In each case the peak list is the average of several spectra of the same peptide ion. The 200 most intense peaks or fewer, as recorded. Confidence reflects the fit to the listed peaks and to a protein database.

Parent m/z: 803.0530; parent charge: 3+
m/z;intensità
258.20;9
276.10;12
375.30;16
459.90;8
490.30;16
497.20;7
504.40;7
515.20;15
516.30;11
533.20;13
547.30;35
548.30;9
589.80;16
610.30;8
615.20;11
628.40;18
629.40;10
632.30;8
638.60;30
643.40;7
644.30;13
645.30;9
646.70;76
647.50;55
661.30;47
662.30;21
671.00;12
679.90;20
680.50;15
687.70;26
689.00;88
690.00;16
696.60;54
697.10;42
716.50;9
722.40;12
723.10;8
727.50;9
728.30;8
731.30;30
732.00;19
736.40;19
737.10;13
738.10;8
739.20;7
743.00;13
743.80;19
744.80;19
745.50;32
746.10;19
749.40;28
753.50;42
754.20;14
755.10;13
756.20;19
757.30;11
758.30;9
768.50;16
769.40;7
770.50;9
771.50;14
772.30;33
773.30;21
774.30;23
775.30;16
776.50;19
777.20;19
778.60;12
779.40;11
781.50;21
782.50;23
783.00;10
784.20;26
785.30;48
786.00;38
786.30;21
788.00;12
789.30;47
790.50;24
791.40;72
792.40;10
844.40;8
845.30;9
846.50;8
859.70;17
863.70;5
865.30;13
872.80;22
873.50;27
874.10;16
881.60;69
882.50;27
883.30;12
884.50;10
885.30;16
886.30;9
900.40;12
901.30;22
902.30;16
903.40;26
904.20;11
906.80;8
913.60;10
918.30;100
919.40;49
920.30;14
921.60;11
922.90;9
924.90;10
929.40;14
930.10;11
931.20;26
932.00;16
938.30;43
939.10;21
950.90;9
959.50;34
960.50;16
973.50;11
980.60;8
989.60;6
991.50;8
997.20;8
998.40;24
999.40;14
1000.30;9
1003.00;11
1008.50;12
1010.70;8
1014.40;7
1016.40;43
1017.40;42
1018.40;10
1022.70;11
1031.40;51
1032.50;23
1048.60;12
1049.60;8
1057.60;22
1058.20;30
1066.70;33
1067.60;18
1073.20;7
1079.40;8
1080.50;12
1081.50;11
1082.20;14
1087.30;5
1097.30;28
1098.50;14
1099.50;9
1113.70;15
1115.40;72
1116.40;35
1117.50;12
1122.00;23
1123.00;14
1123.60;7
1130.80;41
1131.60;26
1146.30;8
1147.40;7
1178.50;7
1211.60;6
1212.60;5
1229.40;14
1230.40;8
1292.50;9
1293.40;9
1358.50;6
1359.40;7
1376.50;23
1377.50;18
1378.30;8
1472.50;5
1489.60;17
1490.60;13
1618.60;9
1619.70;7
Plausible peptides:
1. SGTTWIQEIVNM[Oxidation]IEQNGDVEK (0.99)
Modifications: oxidation on M12
Molecular formula: C102H163N27O38S
Matched intensity: 40%
Bonds covered: 16 of 20
Protein: Sulfotransferase 1C2A (Sult1c2a, Q9WUW9)
Location: 50-70
Residues whose order the peaks leave open: S1-W5
Peak assignments: 276.10 [y2]; 375.30 [y3]; 459.90 [y8 2+]; 490.30 [y4]; 533.20 [b5]; 547.30 [y5]; 548.30 [y5 13C]; 589.80 [y10 2+]; 615.20 [b11 2+]; 646.70 [y11 2+]; 661.30 [y6]; 662.30 [y6 13C]; 689.00 [b12 2+]; 696.60 [y12 2+]; 745.50 [b13 2+]; 774.30 [b7]; 789.30 [y7]; 874.10 [b15 2+]; 881.60 [y15 2+]; 885.30 [b8-H2O]; 886.30 [b8-H2O 13C]; 903.40 [b8]; 918.30 [y8]; 919.40 [y8 13C]; 938.30 [y16 2+]; 959.50 [b17 2+]; 998.40 [b9-H2O]; 999.40 [b9-H2O 13C]; 1014.40 [y9-NH3]; 1016.40 [b9]; 1031.40 [y9]; 1032.50 [y9 13C]; 1066.70 [b19 2+]; 1115.40 [b10]; 1116.40 [b10 13C]; 1130.80 [b20 2+]; 1178.50 [y10]; 1211.60 [b11-H2O]; 1212.60 [b11-H2O 13C]; 1229.40 [b11]; 1230.40 [b11 13C]; 1292.50 [y11]; 1293.40 [y11 13C]; 1358.50 [b12-H2O]; 1376.50 [b12]; 1377.50 [b12 13C]; 1489.60 [b13]; 1490.60 [b13 13C]; 1618.60 [b14]; 1619.70 [b14 13C]

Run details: Species: Rattus norvegicus. Fragmentation used: CID. Fragment masses are of low resolution, good to about 0.5 m/z.